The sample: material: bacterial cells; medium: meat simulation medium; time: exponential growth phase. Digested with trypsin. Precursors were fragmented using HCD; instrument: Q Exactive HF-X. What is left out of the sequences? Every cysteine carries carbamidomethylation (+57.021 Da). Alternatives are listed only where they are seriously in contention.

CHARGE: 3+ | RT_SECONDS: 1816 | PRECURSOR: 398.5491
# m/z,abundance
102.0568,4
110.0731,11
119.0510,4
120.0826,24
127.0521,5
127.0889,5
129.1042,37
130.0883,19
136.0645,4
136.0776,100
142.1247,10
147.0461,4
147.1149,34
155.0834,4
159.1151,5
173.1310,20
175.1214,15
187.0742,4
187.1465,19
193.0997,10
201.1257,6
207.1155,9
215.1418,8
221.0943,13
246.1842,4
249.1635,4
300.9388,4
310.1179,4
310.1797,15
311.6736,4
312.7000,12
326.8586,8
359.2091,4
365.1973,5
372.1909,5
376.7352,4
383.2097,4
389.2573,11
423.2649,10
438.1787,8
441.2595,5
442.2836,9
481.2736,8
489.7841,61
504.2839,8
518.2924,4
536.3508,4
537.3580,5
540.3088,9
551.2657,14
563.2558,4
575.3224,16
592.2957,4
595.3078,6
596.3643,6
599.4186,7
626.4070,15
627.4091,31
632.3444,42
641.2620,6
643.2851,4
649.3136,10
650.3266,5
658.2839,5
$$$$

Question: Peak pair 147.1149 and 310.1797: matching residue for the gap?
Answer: With a residue mass of 163.0633, tyrosine (Y) matches the gap of 163.0648.

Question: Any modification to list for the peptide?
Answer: No.

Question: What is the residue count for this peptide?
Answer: 11 amino acid residues.

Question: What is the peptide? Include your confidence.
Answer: KAGDNGDIIYK
Chance of being right: 99%

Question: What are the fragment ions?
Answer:
147.1149: y(1)
310.1797: y(2)
423.2649: y(3)
536.3508: y(4)
372.1909: b(4)
658.2839: b(7)
129.1042: y(1)-H2O
130.0883: y(1)-NH3
641.2620: b(7)-NH3
136.0776: Imm-Y

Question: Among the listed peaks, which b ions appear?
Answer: b4 and b7.

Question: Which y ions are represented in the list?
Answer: y1, y2, y3 and y4.